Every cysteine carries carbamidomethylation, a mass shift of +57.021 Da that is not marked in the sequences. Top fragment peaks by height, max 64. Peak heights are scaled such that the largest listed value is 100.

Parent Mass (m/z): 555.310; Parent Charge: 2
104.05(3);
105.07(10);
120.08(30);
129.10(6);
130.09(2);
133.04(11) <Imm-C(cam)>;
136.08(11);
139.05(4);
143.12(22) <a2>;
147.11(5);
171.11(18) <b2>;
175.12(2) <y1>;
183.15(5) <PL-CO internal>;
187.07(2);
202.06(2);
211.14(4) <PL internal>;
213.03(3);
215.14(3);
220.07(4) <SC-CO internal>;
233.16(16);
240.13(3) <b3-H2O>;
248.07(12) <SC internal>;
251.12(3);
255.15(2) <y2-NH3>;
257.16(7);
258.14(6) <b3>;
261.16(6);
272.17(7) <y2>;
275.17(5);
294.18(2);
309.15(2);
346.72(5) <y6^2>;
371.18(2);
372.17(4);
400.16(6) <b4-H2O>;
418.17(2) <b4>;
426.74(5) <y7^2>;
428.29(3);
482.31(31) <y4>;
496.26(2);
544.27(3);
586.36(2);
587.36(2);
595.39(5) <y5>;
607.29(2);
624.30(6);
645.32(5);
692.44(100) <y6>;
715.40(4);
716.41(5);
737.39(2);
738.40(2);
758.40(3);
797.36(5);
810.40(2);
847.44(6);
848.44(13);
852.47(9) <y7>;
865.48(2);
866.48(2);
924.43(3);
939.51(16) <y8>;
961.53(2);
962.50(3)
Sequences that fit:
* GLSCPLPLPR, probability 99%
Molecular formula: C49H84N14O13S; Intensity explained: 57%; Residues whose order the peaks leave open: G1-L2, P7-L8

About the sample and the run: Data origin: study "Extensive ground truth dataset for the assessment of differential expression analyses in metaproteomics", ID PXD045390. The peptides come from proteins digested with trypsin. For these measurements the instrument was Orbitrap Exploris 480 and fragmentation was done by HCD.